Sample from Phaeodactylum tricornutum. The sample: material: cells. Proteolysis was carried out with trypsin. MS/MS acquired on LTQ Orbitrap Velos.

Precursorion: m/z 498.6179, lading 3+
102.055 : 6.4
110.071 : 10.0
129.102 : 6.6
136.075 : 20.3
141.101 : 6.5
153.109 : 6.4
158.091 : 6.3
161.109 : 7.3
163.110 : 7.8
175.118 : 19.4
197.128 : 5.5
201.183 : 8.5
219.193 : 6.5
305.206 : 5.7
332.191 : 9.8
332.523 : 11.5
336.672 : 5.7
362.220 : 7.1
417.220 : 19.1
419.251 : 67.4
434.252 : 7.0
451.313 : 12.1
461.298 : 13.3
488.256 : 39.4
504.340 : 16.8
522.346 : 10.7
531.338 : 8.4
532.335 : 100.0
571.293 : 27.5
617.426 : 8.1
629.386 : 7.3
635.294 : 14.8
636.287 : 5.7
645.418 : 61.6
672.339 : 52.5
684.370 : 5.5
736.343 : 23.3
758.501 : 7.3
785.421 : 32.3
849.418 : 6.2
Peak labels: y1 175.118 | y4 417.220 | y5 488.256 | y6 635.294 | y7 736.343 | y8 849.418 | b1 419.251 | b2 532.335 | b3 645.418 | b4 758.501 | y1-NH3 158.091 | y6-CH4SO 571.293 | y7-CH4SO 672.339 | y8-CH4SO 785.421 | a2 504.340 | a3 617.426
Leading candidate: (+304.21)-NLLITM(+15.99)AGNAR
Certainty: almost certain, 99%
Modifications: an iTRAQ 8-plex tag on the N-terminus and oxidation on M6 | Molecular formula: C56[13C]7H112N19[15N]O19S | Mass error: -1.3 ppm | Explained intensity: 71% | Bond coverage: 8 of 10 | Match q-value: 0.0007 | Protein match: ATP synthase subunit O, mitochondrial (PTTT1_LOCUS46706, A0A8J9SHL9) | Species: Phaeodactylum tricornutum | Precursor neutral mass: 1492.832 Da | Residues whose order the peaks leave open: G8-A10